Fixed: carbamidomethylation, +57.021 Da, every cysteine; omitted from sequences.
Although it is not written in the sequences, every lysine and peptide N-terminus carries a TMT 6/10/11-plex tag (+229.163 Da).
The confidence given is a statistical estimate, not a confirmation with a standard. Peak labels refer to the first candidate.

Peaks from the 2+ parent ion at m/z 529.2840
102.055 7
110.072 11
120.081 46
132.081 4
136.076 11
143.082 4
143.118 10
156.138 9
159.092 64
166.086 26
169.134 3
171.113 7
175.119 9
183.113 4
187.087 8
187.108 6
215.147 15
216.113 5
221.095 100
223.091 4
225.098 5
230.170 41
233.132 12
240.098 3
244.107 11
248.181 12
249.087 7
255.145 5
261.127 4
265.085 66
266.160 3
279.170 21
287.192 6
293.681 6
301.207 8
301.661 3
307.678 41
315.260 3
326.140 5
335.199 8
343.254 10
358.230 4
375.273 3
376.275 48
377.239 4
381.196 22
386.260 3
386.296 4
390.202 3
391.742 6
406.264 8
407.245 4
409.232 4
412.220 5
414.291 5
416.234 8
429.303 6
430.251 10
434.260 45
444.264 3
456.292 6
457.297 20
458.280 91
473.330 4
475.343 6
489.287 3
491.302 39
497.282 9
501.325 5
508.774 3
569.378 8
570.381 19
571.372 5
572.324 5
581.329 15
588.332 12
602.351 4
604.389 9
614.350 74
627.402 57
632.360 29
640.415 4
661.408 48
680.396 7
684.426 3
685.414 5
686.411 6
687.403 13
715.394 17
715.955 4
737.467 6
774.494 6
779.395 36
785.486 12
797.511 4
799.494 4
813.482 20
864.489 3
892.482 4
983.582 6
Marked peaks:
  614.350 b4-H2O
  120.081 immonium F
  434.260 b2
  230.170 tag ion
  779.395 b5
  632.360 b4
  166.086 y1
  279.170 y2
  715.394 b5-CH4SO
  497.282 precursor-CH4SO++
  406.264 a2
  287.192 b1
  892.482 b6
  864.489 a6
ID: GFPTM[Oxidation]LF
Estimated confidence: 98%
Chemical formula: C48[13C]4H77N8[15N]O12S; Calculated mass: 1056.5517 Da; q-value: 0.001; Protein match: Thioredoxin (DQK91_05305, A0A6P1ZKG0); Cleavage: one end was not made by the enzyme; Stretches of unproven order: P3-T4

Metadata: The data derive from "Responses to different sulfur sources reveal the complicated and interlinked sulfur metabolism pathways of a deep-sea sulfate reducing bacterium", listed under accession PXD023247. This sample is of Oceanidesulfovibrio marinus origin. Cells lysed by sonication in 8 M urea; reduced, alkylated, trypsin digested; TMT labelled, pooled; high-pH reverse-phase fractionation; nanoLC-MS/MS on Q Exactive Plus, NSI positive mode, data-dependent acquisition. Recorded for this sample: run type: fraction series; strain: CS1; material: cells. Protein cleavage by trypsin. The mass spectrometer used was Q Exactive Plus, with HCD as the fragmentation method.